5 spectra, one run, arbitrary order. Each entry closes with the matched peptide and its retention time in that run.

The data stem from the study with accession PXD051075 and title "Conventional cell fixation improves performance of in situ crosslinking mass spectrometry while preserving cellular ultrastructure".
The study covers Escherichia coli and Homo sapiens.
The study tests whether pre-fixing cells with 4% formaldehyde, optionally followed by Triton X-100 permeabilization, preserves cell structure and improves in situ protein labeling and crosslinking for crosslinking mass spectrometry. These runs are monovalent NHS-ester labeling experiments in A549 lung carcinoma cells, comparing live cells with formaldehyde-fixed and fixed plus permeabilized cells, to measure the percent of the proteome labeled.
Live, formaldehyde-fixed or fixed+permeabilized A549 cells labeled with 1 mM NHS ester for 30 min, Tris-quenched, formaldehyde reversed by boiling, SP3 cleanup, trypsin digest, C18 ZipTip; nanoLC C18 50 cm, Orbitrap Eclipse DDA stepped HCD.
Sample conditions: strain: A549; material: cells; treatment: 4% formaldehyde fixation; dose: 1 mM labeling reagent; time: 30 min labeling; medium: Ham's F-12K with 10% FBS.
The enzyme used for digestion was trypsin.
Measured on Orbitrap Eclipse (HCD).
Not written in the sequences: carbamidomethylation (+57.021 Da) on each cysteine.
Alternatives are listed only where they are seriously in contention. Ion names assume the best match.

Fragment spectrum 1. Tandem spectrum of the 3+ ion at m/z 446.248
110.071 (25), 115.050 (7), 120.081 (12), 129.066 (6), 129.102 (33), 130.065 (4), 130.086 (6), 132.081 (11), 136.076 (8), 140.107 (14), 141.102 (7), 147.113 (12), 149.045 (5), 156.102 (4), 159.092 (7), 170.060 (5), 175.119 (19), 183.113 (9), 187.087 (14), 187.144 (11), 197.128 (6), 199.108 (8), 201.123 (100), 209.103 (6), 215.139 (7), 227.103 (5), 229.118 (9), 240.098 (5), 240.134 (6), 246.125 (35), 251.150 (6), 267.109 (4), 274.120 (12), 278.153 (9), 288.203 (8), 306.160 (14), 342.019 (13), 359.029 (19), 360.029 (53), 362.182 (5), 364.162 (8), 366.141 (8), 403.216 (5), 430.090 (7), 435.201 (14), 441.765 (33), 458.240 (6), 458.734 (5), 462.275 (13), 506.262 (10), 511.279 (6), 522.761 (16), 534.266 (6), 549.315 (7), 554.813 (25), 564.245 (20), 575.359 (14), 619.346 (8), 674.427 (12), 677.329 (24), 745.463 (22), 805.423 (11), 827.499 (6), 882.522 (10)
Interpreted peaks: 201.123 a2, 441.765 y7^2, 129.102 y1-H2O, 110.071 Imm-H, 554.813 y9^2, 745.463 y6, 435.201 internal PEHA, 575.359 y4, 462.275 y3, 674.427 y5, 147.113 y1, 882.522 y7, 278.153 y2, 229.118 b2, 364.162 internal PEH, 534.266 internal PEHAV, 130.086 y1-NH3
Interpretation: DLPEHAVLK(+56.03)MK
Conf.: 0.90
Other possibilities: none
RT: 83.3 min

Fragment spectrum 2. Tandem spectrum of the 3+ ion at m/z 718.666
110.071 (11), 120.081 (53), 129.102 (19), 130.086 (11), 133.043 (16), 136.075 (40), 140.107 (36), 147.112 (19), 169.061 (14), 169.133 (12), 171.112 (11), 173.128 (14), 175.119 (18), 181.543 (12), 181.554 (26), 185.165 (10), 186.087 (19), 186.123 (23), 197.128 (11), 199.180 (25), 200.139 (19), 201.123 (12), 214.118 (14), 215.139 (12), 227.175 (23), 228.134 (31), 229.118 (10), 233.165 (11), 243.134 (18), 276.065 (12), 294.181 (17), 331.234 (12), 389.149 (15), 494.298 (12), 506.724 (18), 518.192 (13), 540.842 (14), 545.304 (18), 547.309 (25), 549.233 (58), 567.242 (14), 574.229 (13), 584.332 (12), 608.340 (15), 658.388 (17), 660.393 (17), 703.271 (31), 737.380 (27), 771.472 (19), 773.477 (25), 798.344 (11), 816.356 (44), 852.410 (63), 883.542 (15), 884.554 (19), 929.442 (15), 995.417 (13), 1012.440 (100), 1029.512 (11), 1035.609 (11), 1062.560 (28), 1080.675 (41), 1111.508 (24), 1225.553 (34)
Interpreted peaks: 1012.440 y8, 852.410 y7, 120.081 Imm-F, 816.356 b7, 1225.553 y10, 703.271 b6, 737.380 y6, 1111.508 y9, 186.087 b2, 129.102 y1-H2O, 147.112 y1, 506.724 y8^2, 294.181 y2, 133.043 Imm-C(cam), 929.442 b8, 608.340 y5, 389.149 internal CDL, 169.061 b2-NH3, 518.192 internal CDLE, 995.417 y8-NH3, 574.229 b5, 494.298 y4, 130.086 y1-NH3, 798.344 b7-H2O
Interpretation: GQCDLELINVCN(+0.98)ENSLFK
Conf.: 0.98
Other possibilities: none
RT: 156.3 min

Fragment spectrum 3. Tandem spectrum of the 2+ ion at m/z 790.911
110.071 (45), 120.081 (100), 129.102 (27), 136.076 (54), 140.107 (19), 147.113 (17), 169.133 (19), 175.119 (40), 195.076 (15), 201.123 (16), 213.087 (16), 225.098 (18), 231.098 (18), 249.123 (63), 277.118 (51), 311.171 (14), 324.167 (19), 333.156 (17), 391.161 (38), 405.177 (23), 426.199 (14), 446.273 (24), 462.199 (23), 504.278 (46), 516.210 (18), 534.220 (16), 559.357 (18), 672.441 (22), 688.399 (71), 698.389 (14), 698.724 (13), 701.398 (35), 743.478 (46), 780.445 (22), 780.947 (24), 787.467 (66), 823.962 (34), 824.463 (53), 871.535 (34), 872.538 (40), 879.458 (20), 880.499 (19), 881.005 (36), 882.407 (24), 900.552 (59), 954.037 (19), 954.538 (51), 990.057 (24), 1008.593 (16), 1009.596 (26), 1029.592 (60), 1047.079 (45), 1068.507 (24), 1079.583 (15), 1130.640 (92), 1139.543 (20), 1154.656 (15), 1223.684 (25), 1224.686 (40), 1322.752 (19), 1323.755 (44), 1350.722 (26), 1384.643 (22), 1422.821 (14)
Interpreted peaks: 1130.640 y9, 688.399 y5, 787.467 y6, 1029.592 y8, 900.552 y7, 136.076 Imm-Y, 504.278 y4, 175.119 y1, 1350.722 y11, 231.098 b2, 534.220 b5-H2O, 213.087 b2-H2O
Interpretation: ETGYTELVK(+56.03)SLER
Conf.: 0.90
Other possibilities: none
RT: 131.1 min

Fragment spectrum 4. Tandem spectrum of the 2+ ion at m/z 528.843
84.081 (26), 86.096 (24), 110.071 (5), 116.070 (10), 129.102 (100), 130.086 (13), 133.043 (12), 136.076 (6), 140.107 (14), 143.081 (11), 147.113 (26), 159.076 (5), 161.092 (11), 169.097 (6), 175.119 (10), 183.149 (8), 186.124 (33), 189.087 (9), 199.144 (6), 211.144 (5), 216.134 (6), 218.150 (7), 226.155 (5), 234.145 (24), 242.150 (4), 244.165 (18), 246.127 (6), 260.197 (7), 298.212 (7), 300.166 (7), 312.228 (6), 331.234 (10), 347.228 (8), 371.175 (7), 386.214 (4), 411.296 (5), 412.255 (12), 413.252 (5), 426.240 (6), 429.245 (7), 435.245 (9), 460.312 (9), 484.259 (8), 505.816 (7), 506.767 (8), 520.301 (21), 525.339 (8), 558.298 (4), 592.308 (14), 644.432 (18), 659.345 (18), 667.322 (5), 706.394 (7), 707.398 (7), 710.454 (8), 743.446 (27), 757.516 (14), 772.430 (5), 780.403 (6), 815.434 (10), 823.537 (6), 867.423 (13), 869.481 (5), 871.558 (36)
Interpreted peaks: 129.102 y1-H2O, 871.558 y7, 186.124 b2, 84.081 Imm-K-NH3, 147.113 y1, 86.096 Imm-L/I, 234.145 y2, 644.432 y5, 757.516 y6, 130.086 y1-NH3, 412.255 internal NIK(+56.03), 460.312 y4, 347.228 y3, 710.454 b6, 525.339 internal NIK(+56.03)I, 300.166 b3, 169.097 b2-NH3, 216.134 y2-H2O, 823.537 b7, 413.252 b4, 411.296 internal IK(+56.03)I
Interpretation: GKNIK(+56.03)IISK
Conf.: 0.90
Other possibilities: none
RT: 31.3 min

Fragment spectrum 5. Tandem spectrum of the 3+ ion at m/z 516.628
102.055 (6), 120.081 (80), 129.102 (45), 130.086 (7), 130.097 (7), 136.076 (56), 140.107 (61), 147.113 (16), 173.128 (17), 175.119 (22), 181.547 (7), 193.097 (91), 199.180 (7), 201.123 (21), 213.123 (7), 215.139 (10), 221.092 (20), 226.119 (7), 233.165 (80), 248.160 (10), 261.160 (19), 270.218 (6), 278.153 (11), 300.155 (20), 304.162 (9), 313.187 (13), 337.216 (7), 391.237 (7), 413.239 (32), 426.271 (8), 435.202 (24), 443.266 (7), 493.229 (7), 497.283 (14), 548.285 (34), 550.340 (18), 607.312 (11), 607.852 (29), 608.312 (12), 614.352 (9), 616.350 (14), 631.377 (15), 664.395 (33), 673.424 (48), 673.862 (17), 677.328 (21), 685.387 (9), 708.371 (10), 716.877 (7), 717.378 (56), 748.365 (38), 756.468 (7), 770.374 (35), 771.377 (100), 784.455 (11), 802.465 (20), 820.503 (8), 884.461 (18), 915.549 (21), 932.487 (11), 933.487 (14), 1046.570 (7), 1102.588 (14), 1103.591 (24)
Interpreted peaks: 193.097 a2, 136.076 Imm-Y, 673.424 y6, 129.102 y1-H2O, 664.395 y11^2, 413.239 internal LDK(+56.03), 607.852 y10^2, 915.549 y8, 802.465 y7, 221.092 b2, 550.340 y9^2, 147.113 y1, 313.187 internal PSK, 784.455 y7-H2O, 248.160 y2, 426.271 internal PSKI, 130.086 y1-NH3, 337.216 y6^2, 443.266 y11^3, 102.055 Imm-E
Interpretation: GYLDK(+56.03)LEPSKITK
Conf.: 0.90
Other possibilities: none
RT: 102.4 min